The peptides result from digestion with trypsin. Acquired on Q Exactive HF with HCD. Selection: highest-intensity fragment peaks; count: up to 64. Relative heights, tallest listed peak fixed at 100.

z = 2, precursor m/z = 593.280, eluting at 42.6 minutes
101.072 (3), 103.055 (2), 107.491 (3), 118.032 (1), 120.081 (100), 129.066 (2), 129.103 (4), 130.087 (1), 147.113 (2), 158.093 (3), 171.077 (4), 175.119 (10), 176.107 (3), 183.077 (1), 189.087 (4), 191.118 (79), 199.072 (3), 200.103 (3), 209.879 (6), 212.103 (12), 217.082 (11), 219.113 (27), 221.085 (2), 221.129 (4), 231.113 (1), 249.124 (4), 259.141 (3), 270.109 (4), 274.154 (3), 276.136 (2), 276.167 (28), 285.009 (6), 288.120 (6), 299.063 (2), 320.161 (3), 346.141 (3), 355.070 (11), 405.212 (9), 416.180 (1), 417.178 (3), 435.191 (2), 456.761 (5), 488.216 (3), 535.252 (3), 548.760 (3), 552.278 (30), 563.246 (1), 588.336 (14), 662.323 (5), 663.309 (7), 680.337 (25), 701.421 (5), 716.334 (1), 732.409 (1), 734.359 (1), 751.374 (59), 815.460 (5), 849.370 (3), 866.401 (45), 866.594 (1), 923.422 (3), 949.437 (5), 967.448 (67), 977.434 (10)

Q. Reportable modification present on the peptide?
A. The answer is yes: deamidation on N4.

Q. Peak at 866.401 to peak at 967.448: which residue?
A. It works out to 101.047, which fits threonine (T) (residue mass 101.048).

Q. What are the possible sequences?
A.
1) AFTN[Deamidated]AQFETR: 99%

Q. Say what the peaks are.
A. 101.07 is immonium Q | 120.08 is immonium F | 158.09 is y1-NH3 | 175.12 is y1 | 189.09 is TN[Deamidated]-CO internal | 191.12 is a2 | 199.07 is TN[Deamidated]-H2O internal | 200.10 is AQ internal | 217.08 is TN[Deamidated] internal | 219.11 is b2 | 221.13 is FT-CO internal | 231.11 is FT-H2O internal | 249.12 is FT internal | 259.14 is y2-NH3 | 270.11 is TN[Deamidated]A-H2O internal | 276.14 is QF internal | 276.17 is y2 | 288.12 is TN[Deamidated]A internal | 320.16 is b3 | 405.21 is y3 | 416.18 is TN[Deamidated]AQ internal | 417.18 is b4-H2O | 435.19 is b4 | 488.22 is b5-H2O | 535.25 is y4-NH3 | 548.76 is y9-H2O++ | 552.28 is y4 | 662.32 is y5-H2O | 663.31 is y5-NH3 | 680.34 is y5 | 751.37 is y6 | 849.37 is y7-NH3 | 866.40 is y7 | 949.44 is y8-H2O | 967.45 is y8

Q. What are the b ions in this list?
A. b2, b3 and b4.

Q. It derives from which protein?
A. (R)-2-hydroxyisocaproyl-CoA dehydratase alpha subunit (hadB, Q5U924), residues 380 to 389 (other genes whose proteins hold it: 2).